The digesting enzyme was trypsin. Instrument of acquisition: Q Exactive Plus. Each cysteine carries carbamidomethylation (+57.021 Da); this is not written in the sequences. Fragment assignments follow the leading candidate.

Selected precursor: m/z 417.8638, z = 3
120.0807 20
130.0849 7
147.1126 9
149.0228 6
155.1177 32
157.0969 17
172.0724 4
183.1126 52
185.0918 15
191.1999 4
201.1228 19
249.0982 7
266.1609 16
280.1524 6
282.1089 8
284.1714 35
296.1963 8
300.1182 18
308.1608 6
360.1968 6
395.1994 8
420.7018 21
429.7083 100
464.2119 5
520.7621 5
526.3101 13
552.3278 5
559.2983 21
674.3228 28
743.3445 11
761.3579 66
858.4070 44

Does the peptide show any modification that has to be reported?
Yes. To be listed: phosphorylation on S2.

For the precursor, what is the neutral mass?
1250.570 Da [(m/z − 1.00728) × 3].

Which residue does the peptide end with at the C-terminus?
Lysine, written K.

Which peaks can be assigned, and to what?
{"147.1126": "y1", "284.1714": "y2", "559.2983": "y4", "280.1524": "y4²⁺", "674.3228": "y5", "761.3579": "y6", "858.4070": "y7", "429.7083": "y7²⁺", "130.0849": "y1-NH3", "266.1609": "y2-H2O", "395.1994": "y3-NH3", "743.3445": "y6-H2O", "420.7018": "y7-H2O²⁺", "520.7621": "y9-H3PO4²⁺", "183.1126": "b2-H3PO4", "296.1963": "b3-H3PO4", "157.0969": "internal-PS-CO", "185.0918": "internal-PS", "282.1089": "internal-PSD-H2O", "300.1182": "internal-PSD", "120.0807": "imm. F"}

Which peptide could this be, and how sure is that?
  IS(+79.97)LPSDFQHK (99%)

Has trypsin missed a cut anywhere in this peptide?
Zero.

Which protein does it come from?
Mitogen-activated protein kinase kinase kinase 9 (MAP3K9, P80192), residues 518 to 527; number of other genes with the same peptide: 1.

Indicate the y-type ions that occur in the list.
y1, y2, y4, y5, y6 and y7.